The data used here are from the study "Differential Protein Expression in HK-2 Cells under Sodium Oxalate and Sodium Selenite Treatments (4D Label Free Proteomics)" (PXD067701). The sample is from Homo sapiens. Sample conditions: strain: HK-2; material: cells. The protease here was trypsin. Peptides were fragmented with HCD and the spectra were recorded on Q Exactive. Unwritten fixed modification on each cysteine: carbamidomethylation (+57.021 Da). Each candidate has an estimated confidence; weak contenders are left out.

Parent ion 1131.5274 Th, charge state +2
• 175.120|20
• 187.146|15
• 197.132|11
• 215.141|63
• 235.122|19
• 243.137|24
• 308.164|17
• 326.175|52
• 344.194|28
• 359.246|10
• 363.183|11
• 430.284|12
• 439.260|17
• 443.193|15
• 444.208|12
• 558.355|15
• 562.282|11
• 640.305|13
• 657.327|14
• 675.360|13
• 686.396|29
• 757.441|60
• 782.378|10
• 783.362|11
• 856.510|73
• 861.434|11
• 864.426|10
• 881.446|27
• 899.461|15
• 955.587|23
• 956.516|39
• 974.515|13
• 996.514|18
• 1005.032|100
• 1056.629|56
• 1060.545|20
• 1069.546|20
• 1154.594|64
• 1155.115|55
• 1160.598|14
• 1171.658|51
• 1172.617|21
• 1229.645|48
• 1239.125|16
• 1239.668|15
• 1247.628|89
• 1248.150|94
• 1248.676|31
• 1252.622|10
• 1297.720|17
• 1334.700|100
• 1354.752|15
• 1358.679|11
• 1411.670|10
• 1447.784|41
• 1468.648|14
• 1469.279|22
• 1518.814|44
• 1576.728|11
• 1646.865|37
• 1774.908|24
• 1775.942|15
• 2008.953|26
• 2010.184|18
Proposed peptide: [Acetyl]-MEPAAGSSMEPSADWLATAAAR
Confidence: weak
Not ruled out: none found
Matched peaks: 175.120 y1 | 974.515 y9 | 1229.645 y12 | 1358.679 y13